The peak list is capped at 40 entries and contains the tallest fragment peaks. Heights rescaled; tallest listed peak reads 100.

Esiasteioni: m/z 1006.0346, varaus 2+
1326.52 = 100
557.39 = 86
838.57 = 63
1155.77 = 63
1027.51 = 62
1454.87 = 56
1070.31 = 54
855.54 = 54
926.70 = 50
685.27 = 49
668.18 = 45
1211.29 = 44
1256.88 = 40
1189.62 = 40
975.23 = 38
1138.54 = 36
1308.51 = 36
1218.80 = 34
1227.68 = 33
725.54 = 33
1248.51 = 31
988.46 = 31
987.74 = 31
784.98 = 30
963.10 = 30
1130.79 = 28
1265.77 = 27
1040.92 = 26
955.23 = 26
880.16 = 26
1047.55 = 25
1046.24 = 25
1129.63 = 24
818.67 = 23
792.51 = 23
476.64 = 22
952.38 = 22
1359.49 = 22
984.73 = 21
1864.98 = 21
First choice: DAQELLSVQTAAVQPLAEK (confident)
Mods: none
Monoisotopic mass: 2010.0633 Da
Precursor mass error: -4.3 ppm
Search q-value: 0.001
Interpreted peaks: 685.27 = y6, 855.54 = y8, 926.70 = y9, 1027.51 = y10, 1155.77 = y11, 1454.87 = y14, 984.73 = b9, 1227.68 = b12, 1326.52 = b13, 1864.98 = b18, 557.39 = y5 or b5, 838.57 = b8-H2O or y8-NH3

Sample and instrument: Triton X-100 decellularization, freeze-drying; urea/ProteaseMAX solubilization, DTT/chloroacetamide, trypsin/LysC digestion, C18 SPE cleanup; nanoLC (PepMap C18) on LTQ-Orbitrap Elite, data-dependent MS/MS. Sample details: organism: Homo sapiens; material: decellularized breast tissue extracellular matrix; method: nanoLC-MS/MS, LTQ-Orbitrap Elite. Digestion was done with trypsin. The data were collected using CID fragmentation. Fragments were measured at unit resolution, so match them within 0.5 m/z.